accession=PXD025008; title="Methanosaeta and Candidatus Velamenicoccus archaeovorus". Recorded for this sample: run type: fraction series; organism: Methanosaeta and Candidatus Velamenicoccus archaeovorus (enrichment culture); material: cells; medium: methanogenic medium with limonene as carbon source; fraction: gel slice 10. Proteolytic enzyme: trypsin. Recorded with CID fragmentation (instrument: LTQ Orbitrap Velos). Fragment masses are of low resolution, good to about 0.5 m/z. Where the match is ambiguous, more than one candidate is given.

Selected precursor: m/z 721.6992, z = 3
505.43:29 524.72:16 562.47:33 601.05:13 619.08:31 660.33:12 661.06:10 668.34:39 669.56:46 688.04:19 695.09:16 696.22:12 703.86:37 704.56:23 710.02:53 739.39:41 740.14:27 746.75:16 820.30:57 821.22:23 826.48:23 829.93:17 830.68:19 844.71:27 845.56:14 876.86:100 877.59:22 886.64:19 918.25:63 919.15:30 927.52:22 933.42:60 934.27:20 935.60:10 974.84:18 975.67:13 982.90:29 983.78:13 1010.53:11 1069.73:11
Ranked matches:
- QTDQDLPVILLTSAYGDEGK	90%
Formula: C94H151N23O35
Monoisotopic mass: 2162.0743 Da
Intensity explained: 27%
Bond coverage: 7 of 19
Precursor neutral mass: 2162.076 Da
Peaks accounted for:
669.56	b12²⁺
739.39	y7
668.34	y6
562.47	b10²⁺
619.08	b11²⁺
505.43	y5
826.48	y8
927.52	y9
829.93	b15²⁺
1010.53	b9